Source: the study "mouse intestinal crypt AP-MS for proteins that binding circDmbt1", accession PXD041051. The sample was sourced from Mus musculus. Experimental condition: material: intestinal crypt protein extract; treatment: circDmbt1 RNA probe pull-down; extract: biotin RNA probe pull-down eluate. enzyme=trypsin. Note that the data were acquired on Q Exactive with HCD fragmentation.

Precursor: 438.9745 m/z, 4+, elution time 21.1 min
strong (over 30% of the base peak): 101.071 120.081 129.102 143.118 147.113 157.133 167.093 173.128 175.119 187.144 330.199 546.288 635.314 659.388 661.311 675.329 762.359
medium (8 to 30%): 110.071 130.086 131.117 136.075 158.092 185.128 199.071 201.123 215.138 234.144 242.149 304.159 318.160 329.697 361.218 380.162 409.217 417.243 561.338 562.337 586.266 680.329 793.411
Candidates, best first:
1. AIQGATSHH[+57.0215]LGQNFSK: 10%
2. AIQGATSH[+57.0215]HLGQNFSK: 10%
3. [+57.0215]-AIQGATSHHLGQNFSK: 10%
Neutral mass: 1751.869 Da
Peaks accounted for (top candidate):
  147.113 y1
  234.144 y2
  680.329 y6
  793.411 y7
  185.128 b2
  129.102 y1-H2O
  130.086 y1-NH3
  157.133 a2
  101.071 imm(Q)
  110.071 imm(H)
  120.081 imm(F)